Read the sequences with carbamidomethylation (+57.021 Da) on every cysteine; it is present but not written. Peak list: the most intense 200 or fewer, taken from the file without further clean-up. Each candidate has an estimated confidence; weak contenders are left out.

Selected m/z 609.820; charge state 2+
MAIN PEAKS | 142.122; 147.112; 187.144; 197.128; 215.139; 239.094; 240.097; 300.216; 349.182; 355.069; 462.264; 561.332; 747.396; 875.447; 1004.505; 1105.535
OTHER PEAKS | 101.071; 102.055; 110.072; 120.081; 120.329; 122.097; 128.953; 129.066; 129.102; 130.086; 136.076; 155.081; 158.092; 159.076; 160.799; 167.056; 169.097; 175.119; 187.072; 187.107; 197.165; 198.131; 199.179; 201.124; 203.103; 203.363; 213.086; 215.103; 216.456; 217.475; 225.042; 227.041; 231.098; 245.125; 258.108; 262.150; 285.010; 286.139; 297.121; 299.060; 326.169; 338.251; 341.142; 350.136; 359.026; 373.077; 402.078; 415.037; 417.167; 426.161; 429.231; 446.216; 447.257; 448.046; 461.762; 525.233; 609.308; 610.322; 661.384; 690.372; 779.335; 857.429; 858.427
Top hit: ITEQGEVLSSR [confident, 99%]
PTMs: none
Calculated monoisotopic mass: 1217.6252 Da
Measured neutral mass: 1217.625 Da
Peak identities: 747.396 y7 | 875.447 y8 | 187.144 a2 | 349.182 y3 | 462.264 y4 | 561.332 y5 | 1004.505 y9 | 197.128 b2-H2O | 240.097 internal EQ-H2O | 215.139 b2 | 1105.535 y10 | 203.103 internal TE-CO | 858.427 y8-NH3 | 175.119 y1 | 187.072 internal GE | 429.231 y8-H2O^2 | 258.108 internal EQ | 690.372 y6 | 231.098 internal TE | 326.169 b3-H2O | 102.055 E immonium | 101.071 Q immonium | 262.150 y2 | 286.139 internal GEV | 201.124 internal LS | 158.092 y1-NH3 | 198.131 b2-H2O iso1 | 213.086 internal TE-H2O | 159.076 internal GE-CO | 245.125 y2-NH3

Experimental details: The protein sample was treated with trypsin for digestion. Mass spectrometer used: Q Exactive. Fragments with a clear isotope pattern were recalculated as singly charged ions.